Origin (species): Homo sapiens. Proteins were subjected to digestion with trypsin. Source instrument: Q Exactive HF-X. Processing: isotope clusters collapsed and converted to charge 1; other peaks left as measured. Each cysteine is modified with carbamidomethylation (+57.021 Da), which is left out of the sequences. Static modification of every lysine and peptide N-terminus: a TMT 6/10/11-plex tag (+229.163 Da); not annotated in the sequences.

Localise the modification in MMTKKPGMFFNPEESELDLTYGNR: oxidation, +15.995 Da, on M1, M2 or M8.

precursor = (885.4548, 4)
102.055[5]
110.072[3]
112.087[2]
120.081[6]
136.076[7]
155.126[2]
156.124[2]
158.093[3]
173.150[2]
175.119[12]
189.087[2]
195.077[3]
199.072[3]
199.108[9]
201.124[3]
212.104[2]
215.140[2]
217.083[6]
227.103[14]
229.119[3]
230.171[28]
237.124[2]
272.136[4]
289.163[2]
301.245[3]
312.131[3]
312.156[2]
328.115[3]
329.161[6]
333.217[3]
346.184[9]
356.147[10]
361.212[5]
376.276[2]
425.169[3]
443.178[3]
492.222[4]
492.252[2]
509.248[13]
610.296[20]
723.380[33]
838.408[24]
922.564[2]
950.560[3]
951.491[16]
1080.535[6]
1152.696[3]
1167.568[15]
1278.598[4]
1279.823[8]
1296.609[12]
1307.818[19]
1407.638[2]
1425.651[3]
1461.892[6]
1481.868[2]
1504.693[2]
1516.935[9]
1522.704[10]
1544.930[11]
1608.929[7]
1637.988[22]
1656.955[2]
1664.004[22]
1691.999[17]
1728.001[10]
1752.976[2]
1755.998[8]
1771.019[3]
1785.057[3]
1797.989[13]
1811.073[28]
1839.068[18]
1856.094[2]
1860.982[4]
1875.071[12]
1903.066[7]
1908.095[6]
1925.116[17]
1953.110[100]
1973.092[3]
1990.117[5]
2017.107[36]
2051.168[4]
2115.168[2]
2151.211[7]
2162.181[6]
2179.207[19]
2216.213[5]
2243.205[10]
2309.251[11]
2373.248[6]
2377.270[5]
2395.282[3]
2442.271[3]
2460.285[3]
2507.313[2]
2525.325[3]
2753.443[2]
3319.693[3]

The peptide is MMTKKPGM(ox)FFNPEESELDLTYGNR; the site is M8. Ion evidence (b4 at 950.560, b5 at 1307.818 and b7 at 1461.892) fits M8, not M2. A fit to b1 at 361.212, b5 at 1307.818 and b7 at 1461.892 is obtained with M8 and not with M1.

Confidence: high
Peaks accounted for: {"102.055": "imm. E", "112.087": "imm. R-NH3", "120.081": "imm. F", "136.076": "imm. Y", "158.093": "y1-NH3", "175.119": "y1", "230.171": "whole tag", "272.136": "y2-NH3", "289.163": "y2", "329.161": "y3-NH3", "333.217": "a1", "346.184": "y3", "356.147": "internal PEE", "361.212": "b1", "443.178": "internal PEES", "492.222": "y4-NH3", "492.252": "b2", "509.248": "y4", "610.296": "y5", "723.380": "y6", "838.408": "y7", "922.564": "a4", "950.560": "b4", "951.491": "y8", "1080.535": "y9", "1167.568": "y10", "1278.598": "y11-H2O", "1279.823": "a5", "1296.609": "y11", "1307.818": "b5", "1407.638": "y12-H2O", "1425.651": "y12", "1461.892": "b7", "1504.693": "y13-H2O", "1522.704": "y13", "1544.930": "b8-CH4SO", "1608.929": "b8", "1691.999": "b9-CH4SO", "1728.001": "a9", "1755.998": "b9", "1839.068": "b10-CH4SO", "1875.071": "a10", "1903.066": "b10", "1953.110": "b11-CH4SO", "2017.107": "b11", "2179.207": "b13-CH4SO", "2243.205": "b13", "2395.282": "b15-CH4SO", "2442.271": "b15-NH3"}